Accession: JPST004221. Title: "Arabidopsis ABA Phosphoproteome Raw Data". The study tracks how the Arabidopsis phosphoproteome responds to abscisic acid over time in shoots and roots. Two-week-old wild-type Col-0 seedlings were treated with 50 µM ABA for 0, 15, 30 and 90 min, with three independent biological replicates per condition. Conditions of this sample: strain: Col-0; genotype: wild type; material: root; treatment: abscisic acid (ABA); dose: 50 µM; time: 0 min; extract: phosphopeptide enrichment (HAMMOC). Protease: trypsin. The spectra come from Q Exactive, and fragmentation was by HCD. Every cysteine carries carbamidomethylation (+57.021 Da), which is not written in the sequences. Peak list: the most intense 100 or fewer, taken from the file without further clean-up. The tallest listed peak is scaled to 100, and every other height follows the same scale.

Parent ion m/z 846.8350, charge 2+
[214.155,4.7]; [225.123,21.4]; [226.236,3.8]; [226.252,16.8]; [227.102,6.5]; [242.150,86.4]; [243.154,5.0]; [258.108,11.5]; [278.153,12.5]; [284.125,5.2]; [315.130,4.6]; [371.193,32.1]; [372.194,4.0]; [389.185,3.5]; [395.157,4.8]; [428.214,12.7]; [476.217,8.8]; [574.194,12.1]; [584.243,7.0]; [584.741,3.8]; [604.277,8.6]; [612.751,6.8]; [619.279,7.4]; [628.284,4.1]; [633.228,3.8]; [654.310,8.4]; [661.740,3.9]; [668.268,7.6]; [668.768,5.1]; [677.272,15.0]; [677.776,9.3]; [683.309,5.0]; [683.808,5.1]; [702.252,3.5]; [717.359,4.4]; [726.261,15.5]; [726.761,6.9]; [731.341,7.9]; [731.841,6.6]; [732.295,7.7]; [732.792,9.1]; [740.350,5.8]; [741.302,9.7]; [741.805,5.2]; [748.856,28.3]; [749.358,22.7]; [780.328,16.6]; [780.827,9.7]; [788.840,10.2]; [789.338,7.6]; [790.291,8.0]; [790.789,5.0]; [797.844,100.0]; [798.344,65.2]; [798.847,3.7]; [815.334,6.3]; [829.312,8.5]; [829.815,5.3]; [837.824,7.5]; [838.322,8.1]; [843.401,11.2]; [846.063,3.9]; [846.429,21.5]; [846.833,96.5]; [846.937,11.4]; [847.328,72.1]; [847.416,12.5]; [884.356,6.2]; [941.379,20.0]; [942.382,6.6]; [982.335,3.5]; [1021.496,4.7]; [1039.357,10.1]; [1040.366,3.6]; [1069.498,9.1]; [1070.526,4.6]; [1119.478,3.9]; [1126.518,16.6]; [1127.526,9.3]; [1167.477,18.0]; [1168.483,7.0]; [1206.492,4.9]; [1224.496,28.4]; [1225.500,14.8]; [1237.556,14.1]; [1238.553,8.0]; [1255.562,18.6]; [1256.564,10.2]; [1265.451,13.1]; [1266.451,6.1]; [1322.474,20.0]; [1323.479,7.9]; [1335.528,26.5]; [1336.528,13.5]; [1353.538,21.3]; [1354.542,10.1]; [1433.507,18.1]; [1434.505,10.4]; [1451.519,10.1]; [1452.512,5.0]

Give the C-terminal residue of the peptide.
K, lysine.

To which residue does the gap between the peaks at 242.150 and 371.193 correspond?
The gap amounts to 129.043; the matching residue is glutamate (E) at residue mass 129.043.

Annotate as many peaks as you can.
  278.153 y2+
  574.194 y4+
  702.252 y5+
  815.334 y6+
  982.335 y7+
  1039.357 y8+
  1265.451 y10+
  633.228 y10++
  1322.474 y11+
  661.740 y11++
  1451.519 y12+
  726.261 y12++
  790.291 y13++
  242.150 b2+
  371.193 b3+
  428.214 b4+
  654.310 b6+
  1119.478 b10+
  389.185 y3-H2O+
  476.217 y4-H3PO4+
  604.277 y5-H3PO4+
  717.359 y6-H3PO4+
  884.356 y7-H3PO4+
  941.379 y8-H3PO4+
  1167.477 y10-H3PO4+
  584.243 y10-H3PO4++
  1224.496 y11-H3PO4+
  612.751 y11-H3PO4++
  1353.538 y12-H3PO4+
  1433.507 y12-H2O+
  677.272 y12-H3PO4++
  741.302 y13-H3PO4++
  225.123 b2-NH3+
  1021.496 b10-H3PO4+
  214.155 a2+
  797.844 parent-H3PO4++
  837.824 parent-H2O++
  846.833 parent++
  227.102 internal PE
  258.108 internal QE
  284.125 internal EGP
  315.130 internal QEG
  243.154 b2+ iso1
  372.194 b3+ iso1
  584.741 y10-H3PO4++ iso1
  677.776 y12-H3PO4++ iso1
  726.761 y12++ iso1
  741.805 y13-H3PO4++ iso1
  790.789 y13++ iso1
  798.344 parent-H3PO4++ iso1
  798.847 parent-H3PO4++ iso2
  838.322 parent-H2O++ iso1
  847.328 parent++ iso1
  942.382 y8-H3PO4+ iso1
  1040.366 y8+ iso1
  1168.483 y10-H3PO4+ iso1
  1225.500 y11-H3PO4+ iso1
  1266.451 y10+ iso1
  1323.479 y11+ iso1
  1354.542 y12-H3PO4+ iso1
  1434.505 y12-H2O+ iso1
  1452.512 y12+ iso1

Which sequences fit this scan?
IQEGPEGS[Phospho]LQS[Phospho]EMK
Confidence: 0.99

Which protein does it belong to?
Protein CROWDED NUCLEI 3 (CRWN3, Q9CA42), residues 836 to 849 (not unique: other genes encoding it, 3).

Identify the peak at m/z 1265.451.
Peak at m/z 1265.451, assigned y10+: the last 10 residues (PEGSLQSEMK), charge 1+.